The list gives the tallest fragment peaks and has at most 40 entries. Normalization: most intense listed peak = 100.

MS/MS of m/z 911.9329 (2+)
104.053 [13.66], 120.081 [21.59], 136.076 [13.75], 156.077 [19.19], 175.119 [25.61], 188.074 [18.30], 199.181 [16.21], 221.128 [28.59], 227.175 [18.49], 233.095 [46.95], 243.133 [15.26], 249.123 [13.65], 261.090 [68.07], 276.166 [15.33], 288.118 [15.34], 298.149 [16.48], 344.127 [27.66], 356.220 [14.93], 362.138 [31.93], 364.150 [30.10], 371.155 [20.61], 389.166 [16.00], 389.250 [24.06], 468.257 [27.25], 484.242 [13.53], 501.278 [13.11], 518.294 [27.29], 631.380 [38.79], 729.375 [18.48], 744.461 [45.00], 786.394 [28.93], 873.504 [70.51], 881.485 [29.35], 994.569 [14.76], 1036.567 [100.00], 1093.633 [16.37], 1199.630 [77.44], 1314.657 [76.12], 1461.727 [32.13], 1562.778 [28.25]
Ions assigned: 1036.567: y8 | 1199.630: y9 | 1314.657: y10 | 873.504: y7 | 261.090: b2 | 233.095: a2 | 744.461: y6 | 631.380: y5 | 1461.727: y11 | 362.138: b3 | 364.150: TFD internal | 221.128: TF-CO internal | 1562.778: y12 | 344.127: b3-H2O | 518.294: y4 | 175.119: y1 | 389.250: y3 | 120.081: imm F | 227.175: IL internal | 199.181: IL-CO internal | 276.166: y2 | 243.133: EI internal | 356.220: EIL internal | 136.076: imm Y | 104.053: imm M | 249.123: TF internal
Putative peptide: METFDYYEILEITR
Estimated probability: 0.99
Not ruled out: -
Molecular formula: C83H123N17O27S
Theoretical neutral mass: 1821.8495 Da
Bond coverage: 12 of 13
Precursor neutral mass: 1821.851 Da

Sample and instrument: The biological source of the sample is Helicobacter cinaedi CCUG 18818 = ATCC BAA-847. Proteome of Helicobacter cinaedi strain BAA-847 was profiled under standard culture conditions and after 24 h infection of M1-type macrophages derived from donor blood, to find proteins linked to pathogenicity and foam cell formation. Recorded for this sample: strain: ATCC BAA-847. Proteolytic enzyme: trypsin. MS/MS acquired on Q Exactive HF.